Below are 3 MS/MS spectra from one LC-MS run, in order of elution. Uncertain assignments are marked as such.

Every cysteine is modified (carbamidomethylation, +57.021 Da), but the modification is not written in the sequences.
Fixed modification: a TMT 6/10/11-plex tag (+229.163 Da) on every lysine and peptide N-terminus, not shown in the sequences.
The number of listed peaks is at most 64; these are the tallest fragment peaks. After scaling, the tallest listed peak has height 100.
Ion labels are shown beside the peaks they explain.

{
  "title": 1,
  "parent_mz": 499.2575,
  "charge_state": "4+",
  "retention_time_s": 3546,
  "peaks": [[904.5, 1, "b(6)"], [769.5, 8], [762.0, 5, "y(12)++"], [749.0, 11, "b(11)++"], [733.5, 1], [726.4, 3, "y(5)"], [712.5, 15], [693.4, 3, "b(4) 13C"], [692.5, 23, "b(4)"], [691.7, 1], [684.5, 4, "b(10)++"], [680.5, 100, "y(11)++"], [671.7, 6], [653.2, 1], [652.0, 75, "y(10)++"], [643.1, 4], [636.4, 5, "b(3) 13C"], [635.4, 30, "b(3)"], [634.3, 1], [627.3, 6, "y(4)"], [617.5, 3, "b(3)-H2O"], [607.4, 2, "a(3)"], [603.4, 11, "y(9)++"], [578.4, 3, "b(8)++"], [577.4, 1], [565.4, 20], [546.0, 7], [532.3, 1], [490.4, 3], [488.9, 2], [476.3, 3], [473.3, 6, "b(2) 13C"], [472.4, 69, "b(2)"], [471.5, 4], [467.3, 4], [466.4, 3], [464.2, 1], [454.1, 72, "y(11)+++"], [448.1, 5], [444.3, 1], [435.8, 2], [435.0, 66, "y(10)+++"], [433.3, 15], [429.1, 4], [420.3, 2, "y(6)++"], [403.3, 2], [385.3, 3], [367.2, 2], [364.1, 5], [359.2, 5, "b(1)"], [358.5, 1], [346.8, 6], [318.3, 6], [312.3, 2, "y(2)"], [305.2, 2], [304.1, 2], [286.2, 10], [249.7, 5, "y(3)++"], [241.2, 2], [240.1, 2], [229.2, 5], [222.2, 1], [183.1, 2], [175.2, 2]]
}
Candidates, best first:
* ELYGPDNHLVEWHR (99%)
Precursor mass error: -0.0 ppm
Taxon: Homo sapiens
Order taken from the database: N7-H8, H13-R14

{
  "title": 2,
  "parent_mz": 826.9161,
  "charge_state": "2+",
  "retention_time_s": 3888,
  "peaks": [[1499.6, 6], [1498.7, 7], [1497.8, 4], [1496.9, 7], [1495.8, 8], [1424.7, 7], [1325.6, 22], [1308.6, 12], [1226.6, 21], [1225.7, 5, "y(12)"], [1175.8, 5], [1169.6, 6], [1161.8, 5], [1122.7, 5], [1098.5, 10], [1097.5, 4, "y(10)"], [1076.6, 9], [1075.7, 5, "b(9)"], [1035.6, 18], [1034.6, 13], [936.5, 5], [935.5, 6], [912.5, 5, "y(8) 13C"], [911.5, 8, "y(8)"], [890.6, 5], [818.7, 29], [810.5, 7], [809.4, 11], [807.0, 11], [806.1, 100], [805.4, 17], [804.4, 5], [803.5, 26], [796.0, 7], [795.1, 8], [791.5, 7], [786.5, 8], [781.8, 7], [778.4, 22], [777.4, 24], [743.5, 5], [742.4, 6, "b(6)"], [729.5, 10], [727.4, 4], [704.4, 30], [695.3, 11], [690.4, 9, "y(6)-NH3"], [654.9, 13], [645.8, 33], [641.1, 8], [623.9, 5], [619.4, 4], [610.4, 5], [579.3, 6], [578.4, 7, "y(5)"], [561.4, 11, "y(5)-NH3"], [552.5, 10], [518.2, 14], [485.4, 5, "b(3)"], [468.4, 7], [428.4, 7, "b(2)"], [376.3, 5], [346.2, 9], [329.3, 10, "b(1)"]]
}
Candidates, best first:
* VVGAGEFGEVCSGR (60%)

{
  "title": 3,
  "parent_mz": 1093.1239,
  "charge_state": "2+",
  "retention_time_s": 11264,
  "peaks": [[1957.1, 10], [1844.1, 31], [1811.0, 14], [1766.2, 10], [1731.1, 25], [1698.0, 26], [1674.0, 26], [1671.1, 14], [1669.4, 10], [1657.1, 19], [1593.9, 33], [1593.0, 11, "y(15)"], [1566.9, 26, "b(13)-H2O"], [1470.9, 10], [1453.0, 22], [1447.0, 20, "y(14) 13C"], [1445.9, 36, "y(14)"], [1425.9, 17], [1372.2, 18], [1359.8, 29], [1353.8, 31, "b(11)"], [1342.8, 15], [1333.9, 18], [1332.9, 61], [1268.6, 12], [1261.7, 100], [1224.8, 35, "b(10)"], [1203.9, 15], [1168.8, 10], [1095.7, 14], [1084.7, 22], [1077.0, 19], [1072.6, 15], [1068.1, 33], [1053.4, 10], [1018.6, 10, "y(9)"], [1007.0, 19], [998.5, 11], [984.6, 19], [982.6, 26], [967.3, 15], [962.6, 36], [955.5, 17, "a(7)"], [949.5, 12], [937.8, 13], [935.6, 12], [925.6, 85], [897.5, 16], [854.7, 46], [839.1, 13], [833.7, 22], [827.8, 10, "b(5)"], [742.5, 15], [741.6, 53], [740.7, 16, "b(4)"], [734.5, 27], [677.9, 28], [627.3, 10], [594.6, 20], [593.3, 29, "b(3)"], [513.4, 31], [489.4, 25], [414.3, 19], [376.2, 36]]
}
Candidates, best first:
* LIHFSGVALGEACTIVLR (90%)
Precursor mass error: +1.9 ppm
Taxon: Homo sapiens
Order taken from the database: L1-H3, G6-L9, A12-R18

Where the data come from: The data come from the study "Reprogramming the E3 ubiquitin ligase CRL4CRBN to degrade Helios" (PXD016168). The analysed material came from Homo sapiens. The sample: run type: fraction series; strain: Jurkat; material: cells; health: T-cell acute lymphoblastic leukemia cell line; time: 4 hours; tmt channels: vehicle (DMSO) x3, ALV1 1 µM, ALV2 1 µM; fraction: 11. The enzyme used for digestion was trypsin. Tandem mass spectra were obtained on Orbitrap Fusion Lumos by means of CID fragmentation. Low-resolution MS/MS; allow 0.5 m/z on fragment masses.